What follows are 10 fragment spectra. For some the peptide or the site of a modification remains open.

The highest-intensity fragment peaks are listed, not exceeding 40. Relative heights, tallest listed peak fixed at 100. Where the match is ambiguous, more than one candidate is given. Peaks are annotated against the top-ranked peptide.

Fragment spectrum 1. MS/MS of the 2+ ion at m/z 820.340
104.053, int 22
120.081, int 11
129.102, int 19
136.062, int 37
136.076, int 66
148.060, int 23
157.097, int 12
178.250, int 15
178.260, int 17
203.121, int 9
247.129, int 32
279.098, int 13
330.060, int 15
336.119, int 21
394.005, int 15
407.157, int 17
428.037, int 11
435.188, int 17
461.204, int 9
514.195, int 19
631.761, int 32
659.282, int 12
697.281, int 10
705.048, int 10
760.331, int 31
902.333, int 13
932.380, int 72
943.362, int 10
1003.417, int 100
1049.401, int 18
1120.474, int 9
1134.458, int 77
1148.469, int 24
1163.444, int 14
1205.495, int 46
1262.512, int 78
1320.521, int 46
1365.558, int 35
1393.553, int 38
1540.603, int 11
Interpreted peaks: 148.060 = y1; 247.129 = y2; 932.380 = y8; 1003.417 = y9; 1134.458 = y10; 1205.495 = y11; 1320.521 = y12; 1540.603 = y14; 157.097 = b2; 435.188 = b4; 902.333 = b9; 1049.401 = b10; 1148.469 = b11; 1262.512 = b12; 1393.553 = b13; 129.102 = a2; 1120.474 = a11; 1365.558 = a13; 279.098 = int YD; 336.119 = int GYD; 407.157 = int GYDA; 104.053 = imm. M; 120.081 = imm. F; 136.076 = imm. Y
Interpretation: VGYDAMAGDFVNMVE, carrying a sodium ion in place of a proton (+21.982 Da) at an undetermined site
Match confidence: 90%
Close rivals: none close
Protein: 60 kDa heat shock protein, mitochondrial (HSPD1, P10809)
Species: Homo sapiens

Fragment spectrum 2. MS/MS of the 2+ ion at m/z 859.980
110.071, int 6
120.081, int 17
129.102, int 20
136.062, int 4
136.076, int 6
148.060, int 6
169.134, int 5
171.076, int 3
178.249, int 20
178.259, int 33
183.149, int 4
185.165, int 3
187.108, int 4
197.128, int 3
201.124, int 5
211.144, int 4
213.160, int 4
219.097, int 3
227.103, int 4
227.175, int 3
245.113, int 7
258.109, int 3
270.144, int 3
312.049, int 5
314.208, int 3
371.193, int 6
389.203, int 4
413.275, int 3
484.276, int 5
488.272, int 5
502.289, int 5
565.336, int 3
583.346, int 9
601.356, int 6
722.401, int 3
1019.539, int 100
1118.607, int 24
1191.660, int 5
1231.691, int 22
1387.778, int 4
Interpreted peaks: none made
Interpretation: no confident match

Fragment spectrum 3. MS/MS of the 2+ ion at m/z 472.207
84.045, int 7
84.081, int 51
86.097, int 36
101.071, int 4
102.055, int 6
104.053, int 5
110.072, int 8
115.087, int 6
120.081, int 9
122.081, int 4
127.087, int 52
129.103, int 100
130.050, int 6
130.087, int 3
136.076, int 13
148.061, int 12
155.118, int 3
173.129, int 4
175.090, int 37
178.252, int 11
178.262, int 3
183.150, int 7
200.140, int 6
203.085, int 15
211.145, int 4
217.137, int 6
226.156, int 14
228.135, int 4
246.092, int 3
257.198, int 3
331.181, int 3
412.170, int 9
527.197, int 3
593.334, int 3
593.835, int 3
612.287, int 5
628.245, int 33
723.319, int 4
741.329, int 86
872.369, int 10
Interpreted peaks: 148.061 = y1; 412.170 = y3; 527.197 = y4; 628.245 = y5; 741.329 = y6; 872.369 = y7; 203.085 = b2; 130.050 = y1-H2O; 723.319 = y6-H2O; 175.090 = a2; 84.045 = imm. E-H2O; 86.097 = imm. L/I; 102.055 = imm. E; 104.053 = imm. M
Interpretation: AMITDLEE and a sodium ion in place of a proton (+21.982 Da), position not fixed by the fragments
Match confidence: 90%
Close rivals: none close
Protein: Myosin-9 (MYH9, P35579)
Species: Homo sapiens

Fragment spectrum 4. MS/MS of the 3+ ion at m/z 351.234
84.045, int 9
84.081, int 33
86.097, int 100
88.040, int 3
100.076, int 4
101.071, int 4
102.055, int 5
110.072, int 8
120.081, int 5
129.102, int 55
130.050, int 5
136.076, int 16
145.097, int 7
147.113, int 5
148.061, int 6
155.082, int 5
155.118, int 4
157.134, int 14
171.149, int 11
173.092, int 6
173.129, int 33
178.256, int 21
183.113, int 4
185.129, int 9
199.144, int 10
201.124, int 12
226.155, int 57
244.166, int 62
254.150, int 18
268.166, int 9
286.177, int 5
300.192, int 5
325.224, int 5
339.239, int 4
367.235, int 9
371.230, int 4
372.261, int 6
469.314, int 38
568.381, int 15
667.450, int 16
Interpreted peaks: 147.113 = y1; 244.166 = y2; 372.261 = y3; 469.314 = y4; 568.381 = y5; 667.450 = y6; 185.129 = b2; 286.177 = b3; 129.102 = y1-H2O; 226.155 = y2-H2O; 268.166 = b3-H2O; 367.235 = b4-H2O; 157.134 = a2; 145.097 = int AT-CO; 155.082 = int AT-H2O; 171.149 = int VV-CO; 173.092 = int AT; 173.129 = int TV-CO; 183.113 = int TV-H2O; 199.144 = int VV; 201.124 = int TV; 300.192 = int TVV; 325.224 = int VPK; 371.230 = int ATVV; 84.081 = imm. K-NH3; 86.097 = imm. L/I
Interpretation: IATVVVPKPK
Match confidence: 99%
Close rivals: none close
Bonds covered: 8 of 9
Protein: Protein LLP homolog (LLPH, Q9BRT6)
Species: Homo sapiens
Cleavage: one end was not made by the enzyme
Stretches of unproven order: I1-A2

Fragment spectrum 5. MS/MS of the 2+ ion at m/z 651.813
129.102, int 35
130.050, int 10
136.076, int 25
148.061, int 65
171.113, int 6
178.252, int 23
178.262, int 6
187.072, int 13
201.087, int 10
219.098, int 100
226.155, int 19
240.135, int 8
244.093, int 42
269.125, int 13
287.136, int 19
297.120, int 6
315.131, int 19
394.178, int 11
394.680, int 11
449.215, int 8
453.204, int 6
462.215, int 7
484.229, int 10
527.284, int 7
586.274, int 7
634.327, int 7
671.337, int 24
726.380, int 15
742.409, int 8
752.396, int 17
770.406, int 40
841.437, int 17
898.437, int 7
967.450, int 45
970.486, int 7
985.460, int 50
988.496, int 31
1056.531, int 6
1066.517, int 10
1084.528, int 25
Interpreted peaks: 148.061 = y1; 219.098 = y2; 462.215 = y5; 988.496 = y10; 187.072 = b2; 244.093 = b3; 315.131 = b4; 726.380 = b8; 985.460 = b11; 1084.528 = b12; 130.050 = y1-H2O; 201.087 = y2-H2O; 970.486 = y10-H2O; 297.120 = b4-H2O; 967.450 = b11-H2O; 484.229 = b11-H2O²⁺; 1066.517 = b12-H2O; 287.136 = a4; 1056.531 = a12; 171.113 = int VA; 226.155 = int PK; 527.284 = int PKSVN[+0.9840]
Interpretation: ADGAPKSVN[+0.9840]GSVAE
Match confidence: 98%
Close rivals: none close
Bonds covered: 8 of 13
Protein: A-kinase anchor protein 17A (AKAP17A, Q02040)
Species: Homo sapiens
Stretches of unproven order: A1-D2, P5-V8, G10-S11

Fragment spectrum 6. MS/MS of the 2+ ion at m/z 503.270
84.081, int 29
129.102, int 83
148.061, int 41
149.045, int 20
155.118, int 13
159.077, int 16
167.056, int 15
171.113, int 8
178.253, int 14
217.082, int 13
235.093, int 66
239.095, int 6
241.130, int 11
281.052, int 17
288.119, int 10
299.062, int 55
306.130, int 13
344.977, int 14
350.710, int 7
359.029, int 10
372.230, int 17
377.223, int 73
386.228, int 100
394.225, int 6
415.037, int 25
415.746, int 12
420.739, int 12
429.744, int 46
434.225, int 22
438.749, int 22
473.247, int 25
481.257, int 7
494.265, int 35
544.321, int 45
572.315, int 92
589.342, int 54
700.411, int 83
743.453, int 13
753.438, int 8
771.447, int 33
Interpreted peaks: 148.061 = y1; 235.093 = y2; 306.130 = y3; 434.225 = y4; 473.247 = b4; 572.315 = b5; 700.411 = b6; 350.710 = b6²⁺; 771.447 = b7; 386.228 = b7²⁺; 429.744 = b8²⁺; 217.082 = y2-H2O; 288.119 = y3-H2O; 241.130 = b2-NH3; 753.438 = b7-H2O; 377.223 = b7-H2O²⁺; 420.739 = b8-H2O²⁺; 544.321 = a5; 743.453 = a7; 494.265 = parent-H2O²⁺; 159.077 = int AS; 84.081 = imm. K-NH3
Interpretation: TRSQVKASE
Match confidence: 99%
Close rivals: none close
Bonds covered: 5 of 8
Protein: Treacle protein (TCOF1, Q13428)
Species: Homo sapiens
Cleavage: one end was not made by the enzyme
Stretches of unproven order: T1-Q4

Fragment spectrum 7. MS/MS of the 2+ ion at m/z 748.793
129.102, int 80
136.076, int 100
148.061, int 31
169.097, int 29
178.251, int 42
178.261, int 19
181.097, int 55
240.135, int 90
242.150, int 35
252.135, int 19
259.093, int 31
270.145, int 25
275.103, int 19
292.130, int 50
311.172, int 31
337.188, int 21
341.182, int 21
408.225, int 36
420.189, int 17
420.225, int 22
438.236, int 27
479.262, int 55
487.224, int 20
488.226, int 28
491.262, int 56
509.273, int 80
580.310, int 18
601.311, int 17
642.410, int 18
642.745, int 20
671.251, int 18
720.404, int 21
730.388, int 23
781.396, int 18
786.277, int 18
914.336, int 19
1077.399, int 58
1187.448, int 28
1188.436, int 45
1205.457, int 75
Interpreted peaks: 148.061 = y1; 671.251 = y6; 786.277 = y7; 914.336 = y8; 1077.399 = y9; 1205.457 = y10; 292.130 = b2; 420.189 = b3; 259.093 = y2-H2O; 1187.448 = y10-H2O; 1188.436 = y10-NH3; 275.103 = b2-NH3; 136.076 = imm. Y
Interpretation: YQQYQDATAEEE + a sodium ion in place of a proton (+21.982 Da) (site open)
Match confidence: 90%
Close rivals: none close

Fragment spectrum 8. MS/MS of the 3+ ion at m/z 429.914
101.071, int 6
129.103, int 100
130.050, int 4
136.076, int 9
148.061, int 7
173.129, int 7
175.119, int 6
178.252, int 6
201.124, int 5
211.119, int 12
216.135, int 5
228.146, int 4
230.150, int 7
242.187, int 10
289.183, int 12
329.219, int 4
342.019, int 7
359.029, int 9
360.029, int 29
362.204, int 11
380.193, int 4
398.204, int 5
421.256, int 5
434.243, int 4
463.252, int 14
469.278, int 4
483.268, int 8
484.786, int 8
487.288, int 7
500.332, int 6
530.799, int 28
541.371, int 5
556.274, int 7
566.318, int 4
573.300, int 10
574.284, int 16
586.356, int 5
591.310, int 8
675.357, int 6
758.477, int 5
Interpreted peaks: 175.119 = y1; 421.256 = y3; 289.183 = y4²⁺; 530.799 = y9²⁺; 228.146 = b2; 483.268 = b5; 434.243 = b8²⁺; 675.357 = y5-NH3; 211.119 = b2-NH3
Interpretation: ARPSALDRFVR
Match confidence: 99%
Close rivals: none close
Bonds covered: 5 of 10
Protein: WD repeat-containing protein 46 (WDR46, O15213)
Species: Homo sapiens
Cleavage: one end was not made by the enzyme
Stretches of unproven order: A1-R2, P3-A5, L6-D7, F9-V10

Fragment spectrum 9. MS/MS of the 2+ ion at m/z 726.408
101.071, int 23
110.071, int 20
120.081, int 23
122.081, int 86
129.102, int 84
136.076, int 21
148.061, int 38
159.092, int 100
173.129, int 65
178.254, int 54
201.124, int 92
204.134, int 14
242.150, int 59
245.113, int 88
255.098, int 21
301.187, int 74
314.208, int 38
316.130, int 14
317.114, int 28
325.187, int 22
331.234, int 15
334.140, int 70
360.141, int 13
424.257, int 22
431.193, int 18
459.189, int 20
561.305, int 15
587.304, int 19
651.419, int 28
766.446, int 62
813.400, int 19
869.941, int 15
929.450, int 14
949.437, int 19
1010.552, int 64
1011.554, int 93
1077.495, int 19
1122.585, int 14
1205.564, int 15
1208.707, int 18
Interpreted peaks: 148.061 = y1; 245.113 = y2; 360.141 = y3; 587.304 = y5; 1010.552 = y9; 201.124 = b2; 314.208 = b3; 766.446 = b7; 424.257 = b4-H2O; 173.129 = a2; 325.187 = int PLN; 651.419 = int PLNVKV; 101.071 = imm. Q
Interpretation: SLLQPLNVKVDPE
Match confidence: 99%
Close rivals: none close
Bonds covered: 8 of 12
Protein: Keratin, type II cytoskeletal 2 epidermal (KRT2, P35908)
Species: Homo sapiens
Cleavage: one end was not made by the enzyme
Stretches of unproven order: S1-L2, P5-N7, K9-V10

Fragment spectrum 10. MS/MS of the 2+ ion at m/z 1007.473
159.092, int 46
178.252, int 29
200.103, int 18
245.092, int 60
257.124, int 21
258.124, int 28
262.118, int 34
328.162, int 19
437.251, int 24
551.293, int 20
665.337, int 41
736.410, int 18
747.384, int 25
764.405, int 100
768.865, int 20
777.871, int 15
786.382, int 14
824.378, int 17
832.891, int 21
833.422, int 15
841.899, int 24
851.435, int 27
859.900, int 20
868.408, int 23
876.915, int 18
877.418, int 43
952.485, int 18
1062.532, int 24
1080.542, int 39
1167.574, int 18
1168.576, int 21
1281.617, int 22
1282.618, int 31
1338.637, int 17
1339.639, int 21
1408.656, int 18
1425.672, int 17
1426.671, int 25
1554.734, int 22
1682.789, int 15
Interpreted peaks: 262.118 = y2; 437.251 = b4; 551.293 = b5; 665.337 = b6; 764.405 = b7; 851.435 = b8; 952.485 = b9; 1080.542 = b10; 1167.574 = b11; 1281.617 = b12; 1338.637 = b13; 1425.672 = b14; 876.915 = b17²⁺; 747.384 = b7-NH3; 833.422 = b8-H2O; 1062.532 = b10-H2O; 1408.656 = b14-NH3; 832.891 = b16-NH3²⁺; 868.408 = b17-NH3²⁺; 736.410 = a7; 200.103 = int QA; 257.124 = int QQ; 258.124 = int AW; 328.162 = int NNV; 159.092 = imm. W; 1168.576 = b11+i; 1282.618 = b12+i; 1339.639 = b13+i; 1426.671 = b14+i
Interpretation: LSVHNNVSTQSNGSQQAWG
Match confidence: 99%
Close rivals: none close
Bonds covered: 12 of 18
Protein: Band 4.1-like protein 5 (EPB41L5, Q9HCM4)
Species: Homo sapiens
Cleavage: one end was not made by the enzyme
Stretches of unproven order: L1-H4, Q15-A17, W18-G19

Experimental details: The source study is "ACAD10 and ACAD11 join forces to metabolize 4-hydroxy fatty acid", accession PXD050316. Sample source (organism): Homo sapiens. Sample conditions: material: cell lysate affinity pull-down; extract: anti-HA pull-down. Proteolysis: Glu-C. Fragmentation: HCD; instrument: Orbitrap Fusion Lumos.